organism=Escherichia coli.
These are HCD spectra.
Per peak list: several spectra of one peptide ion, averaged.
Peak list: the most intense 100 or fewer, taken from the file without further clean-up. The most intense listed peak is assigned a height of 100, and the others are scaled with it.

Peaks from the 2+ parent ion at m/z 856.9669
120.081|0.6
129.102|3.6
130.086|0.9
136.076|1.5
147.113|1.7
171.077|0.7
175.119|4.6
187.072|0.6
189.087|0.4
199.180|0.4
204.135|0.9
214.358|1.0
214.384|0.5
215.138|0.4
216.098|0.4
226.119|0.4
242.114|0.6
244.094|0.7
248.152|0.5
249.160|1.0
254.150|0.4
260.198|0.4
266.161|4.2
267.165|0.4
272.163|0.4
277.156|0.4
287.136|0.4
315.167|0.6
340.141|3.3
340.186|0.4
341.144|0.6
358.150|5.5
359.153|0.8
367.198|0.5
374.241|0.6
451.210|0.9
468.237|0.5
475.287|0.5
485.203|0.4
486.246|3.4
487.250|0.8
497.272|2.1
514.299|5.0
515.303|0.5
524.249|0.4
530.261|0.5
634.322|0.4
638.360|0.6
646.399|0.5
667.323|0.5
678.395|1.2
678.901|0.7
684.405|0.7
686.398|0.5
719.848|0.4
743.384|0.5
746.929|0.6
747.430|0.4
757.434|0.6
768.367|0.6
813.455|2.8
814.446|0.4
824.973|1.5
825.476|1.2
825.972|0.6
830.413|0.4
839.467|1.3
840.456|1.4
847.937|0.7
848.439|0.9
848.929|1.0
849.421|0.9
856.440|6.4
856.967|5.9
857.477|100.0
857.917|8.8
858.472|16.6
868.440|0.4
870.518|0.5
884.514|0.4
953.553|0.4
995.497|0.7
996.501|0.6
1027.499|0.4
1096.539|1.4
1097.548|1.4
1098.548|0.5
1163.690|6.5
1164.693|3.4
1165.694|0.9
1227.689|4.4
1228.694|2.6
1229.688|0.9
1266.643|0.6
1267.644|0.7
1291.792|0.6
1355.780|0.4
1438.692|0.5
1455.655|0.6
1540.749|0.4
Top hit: GYHKPIM(ox)LAGGIGNIR [0.90]
Modified residues: oxidation on M7
Explained intensity: 23%
Protein: Phosphoribosylformylglycinamidine synthase (purL, P15254)
Protein's organism: Escherichia coli
Order not shown by the fragments: G1-Y2, P5-M7, G10-I15
Marked peaks: 1163.690 y12-CH4SO, 856.967 prec^2, 358.150 b3, 175.119 y1, 1227.689 y12, 486.246 b4, 1164.693 y12-CH4SO+i, 340.141 b3-H2O, 1228.694 y12+i, 136.076 imm Y, 824.973 prec-CH4SO^2, 678.395 y13^2, 825.476 prec-CH4SO^2+i, 1229.688 y12+2i, 1165.694 y12-CH4SO+2i, 359.153 b3+i, 487.250 b4+i, 678.901 y13^2+i, 825.972 prec-CH4SO^2+2i, 757.434 y8, 341.144 b3-H2O+i, 746.929 y14^2, 1291.792 y13-CH4SO, 686.398 y7, 870.518 y9, 646.399 y13-CH4SO^2, 468.237 b4-H2O, 747.430 y14^2+i, 953.553 y10-CH4SO, 1355.780 y13